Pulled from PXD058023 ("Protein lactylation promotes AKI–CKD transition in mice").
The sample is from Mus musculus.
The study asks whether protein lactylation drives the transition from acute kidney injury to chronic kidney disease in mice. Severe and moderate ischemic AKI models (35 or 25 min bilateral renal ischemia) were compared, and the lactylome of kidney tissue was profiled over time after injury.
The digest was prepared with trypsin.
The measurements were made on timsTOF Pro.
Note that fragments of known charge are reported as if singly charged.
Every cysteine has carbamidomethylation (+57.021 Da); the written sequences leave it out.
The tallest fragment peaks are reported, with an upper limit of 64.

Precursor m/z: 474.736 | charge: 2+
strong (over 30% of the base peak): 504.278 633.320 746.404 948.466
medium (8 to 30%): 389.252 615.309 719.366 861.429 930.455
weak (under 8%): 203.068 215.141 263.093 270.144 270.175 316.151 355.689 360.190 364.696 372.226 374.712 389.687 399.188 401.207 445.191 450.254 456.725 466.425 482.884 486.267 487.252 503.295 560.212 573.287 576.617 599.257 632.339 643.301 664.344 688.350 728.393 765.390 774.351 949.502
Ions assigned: 389.252 is y2 +K(hib)R; 504.278 is y3 +D; 633.320 is y4 +E; 746.404 is y5 +L; 861.429 is y6 +D; 203.068 is b2 +SD; 316.151 is b3 +L; 445.191 is b4 +E; 560.212 is b5 +D; 774.351 is b6 +K(hib); 372.226 is y2-NH3; 486.267 is y3-H2O; 487.252 is y3-NH3; 615.309 is y4-H2O; 728.393 is y5-H2O; 364.696 is y5-H2O++; 948.466 is prec
Proposed sequence: SDLEDK(hib)R (prob. 0.90)
Modifications: hydroxyisobutyrylation on K6
Formula: C38H65N11O17
Monoisotopic mass: 947.4560 Da
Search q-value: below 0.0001